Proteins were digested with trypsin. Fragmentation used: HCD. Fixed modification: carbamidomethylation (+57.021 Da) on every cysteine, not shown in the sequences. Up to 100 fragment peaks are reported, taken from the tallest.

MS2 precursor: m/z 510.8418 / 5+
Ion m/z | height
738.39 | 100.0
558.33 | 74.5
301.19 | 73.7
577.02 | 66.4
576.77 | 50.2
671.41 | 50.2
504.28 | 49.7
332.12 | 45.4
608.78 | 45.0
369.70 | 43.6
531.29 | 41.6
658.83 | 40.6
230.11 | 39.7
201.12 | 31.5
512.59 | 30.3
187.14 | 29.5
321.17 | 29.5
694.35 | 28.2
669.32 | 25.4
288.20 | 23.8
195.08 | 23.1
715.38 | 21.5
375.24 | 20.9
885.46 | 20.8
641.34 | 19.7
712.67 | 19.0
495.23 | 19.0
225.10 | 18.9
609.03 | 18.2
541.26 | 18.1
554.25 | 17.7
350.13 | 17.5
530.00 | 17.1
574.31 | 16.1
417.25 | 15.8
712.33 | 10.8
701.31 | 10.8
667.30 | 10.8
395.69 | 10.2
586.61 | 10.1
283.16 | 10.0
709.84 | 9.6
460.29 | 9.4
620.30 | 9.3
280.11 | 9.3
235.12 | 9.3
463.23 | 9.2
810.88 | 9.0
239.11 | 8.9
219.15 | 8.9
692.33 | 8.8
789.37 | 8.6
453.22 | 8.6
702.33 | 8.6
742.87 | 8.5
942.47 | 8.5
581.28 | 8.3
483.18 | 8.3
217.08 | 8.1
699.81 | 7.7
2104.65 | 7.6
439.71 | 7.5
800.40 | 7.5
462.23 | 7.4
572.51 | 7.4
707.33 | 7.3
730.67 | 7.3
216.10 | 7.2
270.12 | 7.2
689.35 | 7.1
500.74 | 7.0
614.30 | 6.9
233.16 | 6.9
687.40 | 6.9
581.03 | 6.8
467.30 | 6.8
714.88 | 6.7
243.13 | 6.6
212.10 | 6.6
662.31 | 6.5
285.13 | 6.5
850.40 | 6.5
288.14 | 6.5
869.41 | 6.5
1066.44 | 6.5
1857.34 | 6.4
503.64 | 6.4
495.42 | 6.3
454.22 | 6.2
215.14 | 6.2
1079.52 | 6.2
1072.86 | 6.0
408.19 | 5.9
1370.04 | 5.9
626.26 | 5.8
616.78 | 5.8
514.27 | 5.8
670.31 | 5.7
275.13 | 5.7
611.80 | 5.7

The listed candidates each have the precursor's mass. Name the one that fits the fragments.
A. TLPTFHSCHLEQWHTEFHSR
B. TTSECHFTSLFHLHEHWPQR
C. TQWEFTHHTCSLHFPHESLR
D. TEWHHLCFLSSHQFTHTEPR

The answer is C.

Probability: 0.99
Annotated peaks:
y_6: 738.39
y_4: 504.28
y_6++: 369.70
b_2: 230.11
y_5++: 321.17
y_16+++: 669.32
y_2: 288.20
y_3: 375.24
y_7: 885.46
y_5: 641.34
y_17+++ 13C: 712.67
y_17+++: 712.33
y_14+++: 586.61
y_15+++: 620.30
y_13++: 810.88
b_2-H2O: 212.10